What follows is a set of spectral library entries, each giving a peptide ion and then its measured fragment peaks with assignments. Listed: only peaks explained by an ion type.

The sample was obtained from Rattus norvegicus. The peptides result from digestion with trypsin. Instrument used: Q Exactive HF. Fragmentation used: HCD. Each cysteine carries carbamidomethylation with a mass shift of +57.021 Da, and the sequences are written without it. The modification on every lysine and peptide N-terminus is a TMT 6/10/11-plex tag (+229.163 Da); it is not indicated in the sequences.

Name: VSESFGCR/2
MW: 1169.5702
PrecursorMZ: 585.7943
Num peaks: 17
112.0873 17 Imm-R-NH3
120.0809 23 Imm-F
133.0424 14 Imm-C(cam)
158.0918 16 y1-NH3
175.1192 57 y1
230.1707 100 cleaved tag
301.2423 21 a1
329.2396 22 b1
375.1404 12 y3-NH3
416.2729 16 b2
545.3086 14 b3
576.7811 13 parent-H2O 2+
626.2724 17 y5
632.3457 18 b4
779.4022 14 b5
836.4327 23 b6
842.3500 34 y7
Assignment confidence: 0.99

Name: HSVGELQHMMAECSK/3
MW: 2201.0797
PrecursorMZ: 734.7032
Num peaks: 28
101.0716 10 Imm-Q
110.0718 100 Imm-H
230.1707 88 cleaved tag
269.1074 11 int(HM)
367.2302 10 b1
370.2005 14 b5 2+
376.2769 32 y1
426.7434 12 b6 2+
463.3094 21 y2
490.7744 25 b7 2+
550.2969 6 b8-H2O 2+
553.3324 11 b3
559.3024 79 b8 2+
611.7853 26 y8 2+
623.3389 35 y3
624.8234 32 b9 2+
690.3384 33 b10 2+
728.7034 9 parent-H2O 3+
739.3989 34 b5
752.3804 42 y4
790.3818 10 b12 2+
823.4210 58 y5
852.4830 28 b6
918.4379 6 y14 2+
954.4596 82 y6
980.5399 75 b7
1085.5051 41 y7
1222.5508 9 y8
Assignment confidence: 0.99

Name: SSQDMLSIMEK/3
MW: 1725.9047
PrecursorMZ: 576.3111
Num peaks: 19
102.0555 14 Imm-E
104.0534 35 Imm-M
173.1292 15 int(LS-CO)
183.1127 6 int(LS-H2O)
201.1230 12 int(LS)
230.1710 45 cleaved tag
376.2762 100 y1
487.3048 4 y2-H2O
505.3209 57 y2
532.2918 5 b3
618.3467 4 y3-H2O
636.3599 74 y3
647.3214 80 b4
749.4425 11 y4
778.3561 43 b5
836.4833 19 y5
891.4361 13 b6
960.4684 37 b7-H2O
978.4720 16 b7
Assignment confidence: 0.99

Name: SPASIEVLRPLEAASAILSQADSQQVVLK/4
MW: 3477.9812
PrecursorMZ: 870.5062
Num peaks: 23
101.0716 10 Imm-Q
216.0988 12 int(SQ)
230.1708 15 cleaved tag
376.2762 100 y1
402.1622 9 int(SQAD)
489.3603 73 y2
588.4301 85 y3
591.8602 11 b9 2+
687.4958 46 y4
815.5629 25 y5
832.4849 10 b14 2+
866.9906 12 b15-H2O 2+
875.9982 12 b15 2+
902.5095 13 b16-H2O 2+
911.5224 67 b16 2+
968.0656 60 b17 2+
1024.5959 45 b18 2+
1030.6458 9 y7
1068.1161 16 b19 2+
1132.1543 13 b20 2+
1145.6721 18 y8
1167.6621 9 b21 2+
1225.1775 10 b22 2+
Assignment confidence: 0.98